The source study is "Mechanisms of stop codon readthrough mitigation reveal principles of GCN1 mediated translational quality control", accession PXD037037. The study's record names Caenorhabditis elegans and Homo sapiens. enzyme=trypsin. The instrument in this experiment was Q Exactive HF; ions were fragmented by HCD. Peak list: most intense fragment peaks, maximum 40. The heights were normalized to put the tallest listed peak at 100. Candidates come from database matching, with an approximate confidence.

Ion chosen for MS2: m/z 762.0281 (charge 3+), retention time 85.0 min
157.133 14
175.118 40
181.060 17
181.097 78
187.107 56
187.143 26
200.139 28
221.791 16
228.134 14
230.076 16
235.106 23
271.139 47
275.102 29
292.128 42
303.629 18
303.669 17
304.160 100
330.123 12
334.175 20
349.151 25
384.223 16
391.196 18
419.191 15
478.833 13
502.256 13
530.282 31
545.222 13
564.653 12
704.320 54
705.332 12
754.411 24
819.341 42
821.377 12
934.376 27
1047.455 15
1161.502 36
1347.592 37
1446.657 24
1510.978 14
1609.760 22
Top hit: YQGVNLYVK(cm)NLDDGIDDER [75%]; alternatively something unlisted [25%]
Annotation: 175.118 y1; 200.139 internal NL-CO; 228.134 internal NL; 271.139 internal GVN; 275.102 b2-NH3; 292.128 b2; 304.160 y2; 349.151 b3; 384.223 internal GVNL; 391.196 internal NLY; 419.191 y3; 704.320 y6; 819.341 y7; 821.377 b7-NH3; 934.376 y8; 1047.455 y9; 1161.502 y10; 1347.592 y11; 1446.657 y12; 1609.760 y13